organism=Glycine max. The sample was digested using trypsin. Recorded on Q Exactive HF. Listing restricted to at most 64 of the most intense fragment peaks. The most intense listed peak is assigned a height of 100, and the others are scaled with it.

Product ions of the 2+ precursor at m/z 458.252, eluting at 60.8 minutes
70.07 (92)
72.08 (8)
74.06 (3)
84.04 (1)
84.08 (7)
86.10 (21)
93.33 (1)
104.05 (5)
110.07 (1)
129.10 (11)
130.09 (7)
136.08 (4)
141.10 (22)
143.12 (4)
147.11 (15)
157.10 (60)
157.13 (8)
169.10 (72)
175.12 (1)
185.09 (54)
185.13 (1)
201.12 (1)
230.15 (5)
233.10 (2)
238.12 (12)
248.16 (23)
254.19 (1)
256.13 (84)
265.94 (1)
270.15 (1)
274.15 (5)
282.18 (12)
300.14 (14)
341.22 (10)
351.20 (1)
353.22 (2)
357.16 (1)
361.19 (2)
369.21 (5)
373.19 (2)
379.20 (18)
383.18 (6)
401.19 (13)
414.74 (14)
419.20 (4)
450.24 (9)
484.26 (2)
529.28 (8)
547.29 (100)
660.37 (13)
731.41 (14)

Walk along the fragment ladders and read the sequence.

The 2+ precursor at m/z 458.252 corresponds to a neutral mass of 914.489 Da.

y series from the C-terminal end, starting value H2O + H+ (19.018):
y1 147.11: +128.09 = K
y2 248.16: +101.05 = T
y3 379.20: +131.04 = M
y4 450.24: +71.04 = A
y5 547.29: +97.05 = P
y6 660.37: +113.08 = L/I
y7 731.41: +71.04 = A
Intact peptide (MH+) less the final y ion: 184.09 = possibly P + S (order not shown)

Take a proton (1.007) as the start and read the b series from the N-terminus:
b2 185.09: +184.08 = possibly P + S (order not shown)
b3 256.13: +71.04 = A
b4 369.21: +113.08 = L/I

Together the steps give (184.08 Da)ALPAMTK, with each open stretch written as its mass. Each L may be isoleucine.

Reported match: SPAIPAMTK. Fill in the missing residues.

184.08: SP, 184.085 by calculation
Whole peptide: calculated 914.490 Da, measured 914.489.

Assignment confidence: 99%
Matched peaks:
ion	m/z
immonium P	70.07
immonium T	74.06
immonium K-NH3	84.08
immonium L/I	86.10
immonium M	104.05
y1-H2O	129.10
y1-NH3	130.09
int. PA-CO	141.10
y1	147.11
a2	157.10
int. AI-CO	157.13
int. PA	169.10
b2	185.09
int. AI	185.13
y2-H2O	230.15
int. MT	233.10
b3-H2O	238.12
y2	248.16
b3	256.13
y5^2	274.15
int. PAI	282.18
int. PAM	300.14
a4	341.22
b4-H2O	351.20
int. AIPA	353.22
y3-H2O	361.19
b4	369.21
y3	379.20
int. PAMT	401.19
y8^2	414.74
y4	450.24
y5-H2O	529.28
y5	547.29
y6	660.37
y7	731.41